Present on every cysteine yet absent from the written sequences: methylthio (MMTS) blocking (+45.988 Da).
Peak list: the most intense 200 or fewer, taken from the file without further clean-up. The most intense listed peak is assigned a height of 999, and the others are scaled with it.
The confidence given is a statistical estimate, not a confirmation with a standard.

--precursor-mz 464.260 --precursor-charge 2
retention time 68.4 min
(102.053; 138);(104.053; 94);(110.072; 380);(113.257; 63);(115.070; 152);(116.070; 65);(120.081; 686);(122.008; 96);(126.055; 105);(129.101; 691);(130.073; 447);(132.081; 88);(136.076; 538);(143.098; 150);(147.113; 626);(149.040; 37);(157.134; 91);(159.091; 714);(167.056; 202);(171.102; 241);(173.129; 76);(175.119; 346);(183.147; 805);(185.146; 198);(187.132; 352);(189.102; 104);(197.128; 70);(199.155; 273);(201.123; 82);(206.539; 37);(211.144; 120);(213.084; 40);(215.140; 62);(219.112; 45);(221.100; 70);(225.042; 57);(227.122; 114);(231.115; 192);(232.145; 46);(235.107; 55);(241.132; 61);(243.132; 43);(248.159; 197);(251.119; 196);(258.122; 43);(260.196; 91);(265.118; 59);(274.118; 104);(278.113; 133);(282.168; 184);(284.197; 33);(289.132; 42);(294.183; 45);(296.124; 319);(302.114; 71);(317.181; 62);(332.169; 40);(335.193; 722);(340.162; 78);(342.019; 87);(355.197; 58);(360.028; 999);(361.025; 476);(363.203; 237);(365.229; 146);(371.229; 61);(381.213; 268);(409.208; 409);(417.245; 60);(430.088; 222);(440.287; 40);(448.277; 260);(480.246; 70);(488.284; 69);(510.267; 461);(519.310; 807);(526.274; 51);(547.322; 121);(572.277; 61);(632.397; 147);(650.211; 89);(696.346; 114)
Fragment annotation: 147.113 y1, 248.159 y2, 335.193 y3, 448.277 y4, 519.310 y5, 632.397 y6, 365.229 y7(2+), 296.124 b3, 409.208 b4, 480.246 b5, 129.101 y1-H2O, 317.181 y3-H2O, 278.113 b3-H2O, 381.213 a4
Assignment: (-17.03)-QSPIAISTK
Match probability: 99%
PTMs: cyclisation to pyroglutamate on the N-terminus; Molecular formula: C41H70N10O14; Theoretical neutral mass: 926.5073 Da; Intensity explained: 29%; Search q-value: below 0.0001; Protein match: Carbonic anhydrase 2 (CA2, P07630); Species: Gallus gallus; Measured neutral mass: 926.505 Da; Residues the ladder does not order: Q1-S2

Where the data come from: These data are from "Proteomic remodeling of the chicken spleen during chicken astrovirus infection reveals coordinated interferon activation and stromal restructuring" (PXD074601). The biological source of the sample is Gallus gallus. Sample details: strain: specific-pathogen-free White Leghorn; material: spleen; time: 4 days post-infection. The protease used was trypsin. Spectra were acquired on Q Exactive.